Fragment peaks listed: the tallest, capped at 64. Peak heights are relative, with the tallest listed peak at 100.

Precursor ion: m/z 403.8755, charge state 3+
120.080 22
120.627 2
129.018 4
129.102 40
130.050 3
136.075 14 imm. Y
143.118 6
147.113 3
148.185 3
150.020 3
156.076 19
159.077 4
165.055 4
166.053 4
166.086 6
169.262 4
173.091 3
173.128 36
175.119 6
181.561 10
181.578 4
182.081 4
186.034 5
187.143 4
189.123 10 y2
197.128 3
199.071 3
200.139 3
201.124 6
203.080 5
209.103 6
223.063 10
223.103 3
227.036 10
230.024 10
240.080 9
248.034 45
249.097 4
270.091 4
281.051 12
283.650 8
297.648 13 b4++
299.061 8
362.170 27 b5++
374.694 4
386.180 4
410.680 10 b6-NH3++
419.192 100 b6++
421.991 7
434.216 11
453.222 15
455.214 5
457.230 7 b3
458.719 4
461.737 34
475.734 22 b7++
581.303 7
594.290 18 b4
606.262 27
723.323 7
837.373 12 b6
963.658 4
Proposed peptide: RHYHENIAAV
Estimated confidence: confident
Modifications: none; Precursor mass error: -0.3 ppm; Matched intensity: 33%; Bonds covered: 6 of 9; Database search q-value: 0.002; From protein: Myelin and lymphocyte protein (MAL, P21145); Stretches of unproven order: R1-Y3, A9-V10

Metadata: The sample was sourced from Homo sapiens. Enzyme: chymotrypsin. Setup: Orbitrap Eclipse, HCD.